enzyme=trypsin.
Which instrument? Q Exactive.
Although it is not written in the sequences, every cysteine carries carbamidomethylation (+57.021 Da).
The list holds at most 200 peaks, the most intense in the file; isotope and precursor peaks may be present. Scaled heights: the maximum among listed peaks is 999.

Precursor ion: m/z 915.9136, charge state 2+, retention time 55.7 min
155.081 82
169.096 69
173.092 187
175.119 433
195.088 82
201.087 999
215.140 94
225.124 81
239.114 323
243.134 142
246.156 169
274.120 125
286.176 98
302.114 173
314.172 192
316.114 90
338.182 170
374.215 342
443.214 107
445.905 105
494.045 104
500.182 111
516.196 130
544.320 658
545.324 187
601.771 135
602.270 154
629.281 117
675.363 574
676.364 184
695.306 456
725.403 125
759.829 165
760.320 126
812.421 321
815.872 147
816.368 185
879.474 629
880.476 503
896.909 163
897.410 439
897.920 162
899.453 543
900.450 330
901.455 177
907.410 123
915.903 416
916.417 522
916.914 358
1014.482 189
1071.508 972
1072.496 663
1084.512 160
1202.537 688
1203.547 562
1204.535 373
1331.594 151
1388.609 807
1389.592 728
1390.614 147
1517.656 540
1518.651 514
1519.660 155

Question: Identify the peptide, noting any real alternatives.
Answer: AEIEGEMGDSHMGLQAR - 0.99

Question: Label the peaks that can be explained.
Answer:
a2	173.092
y1	175.119
b2	201.087
internal EI-CO	215.140
internal EI-H2O	225.124
internal EI	243.134
y2	246.156
a3	286.176
b3	314.172
internal EGE	316.114
y3	374.215
b4	443.214
y5	544.320
y5 13C	545.324
y11++	601.771
y11++ 13C	602.270
b6	629.281
y6	675.363
y6 13C	676.364
b7	760.320
y7	812.421
y15++	815.872
y15++ 13C	816.368
y8	899.453
y8 13C	900.450
y8 13C2	901.455
y9	1014.482
y10	1071.508
y11	1202.537
y11 13C	1203.547
y12	1331.594
y13	1388.609
y14	1517.656
y14 13C	1518.651
y14 13C2	1519.660